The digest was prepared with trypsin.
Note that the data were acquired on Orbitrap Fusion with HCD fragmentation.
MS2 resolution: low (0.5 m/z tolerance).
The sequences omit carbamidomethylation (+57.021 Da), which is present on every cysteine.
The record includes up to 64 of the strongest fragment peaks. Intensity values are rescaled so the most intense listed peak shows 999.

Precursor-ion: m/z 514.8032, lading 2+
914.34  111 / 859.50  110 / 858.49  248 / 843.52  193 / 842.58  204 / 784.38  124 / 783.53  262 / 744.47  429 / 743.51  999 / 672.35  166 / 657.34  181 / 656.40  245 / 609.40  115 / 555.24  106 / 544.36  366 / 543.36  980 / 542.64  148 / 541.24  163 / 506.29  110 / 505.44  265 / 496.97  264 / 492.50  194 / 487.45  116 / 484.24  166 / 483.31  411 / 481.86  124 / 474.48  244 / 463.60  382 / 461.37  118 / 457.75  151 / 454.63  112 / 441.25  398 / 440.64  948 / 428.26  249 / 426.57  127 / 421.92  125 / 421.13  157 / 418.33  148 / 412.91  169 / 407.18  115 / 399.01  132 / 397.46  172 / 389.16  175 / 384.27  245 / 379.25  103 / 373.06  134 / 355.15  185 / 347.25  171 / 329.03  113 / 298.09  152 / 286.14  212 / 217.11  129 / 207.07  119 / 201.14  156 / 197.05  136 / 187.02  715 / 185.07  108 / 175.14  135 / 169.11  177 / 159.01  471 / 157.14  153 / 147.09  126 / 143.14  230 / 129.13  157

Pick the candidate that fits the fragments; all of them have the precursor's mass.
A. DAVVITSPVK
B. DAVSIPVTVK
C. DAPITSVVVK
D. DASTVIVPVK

Final answer: B, DAVSIPVTVK. Matched b and y ions stand at 8 for A, 13 for B, 8 for C and 8 for D.

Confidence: almost certain
Interpreted peaks: y1-H2O+ 129.13, y1+ 147.09, a2+ 159.01, b2-H2O+ 169.11, b2+ 187.02, b3+ 286.14, y3+ 347.25, b4-H2O+ 355.15, b4+ 373.06, y4-H2O+ 428.26, y5+ 543.36, y5+ isotope 544.36, y6+ 656.40, y7+ 743.51, y7+ isotope 744.47, b8+ 783.53, b8+ isotope 784.38, y8+ 842.58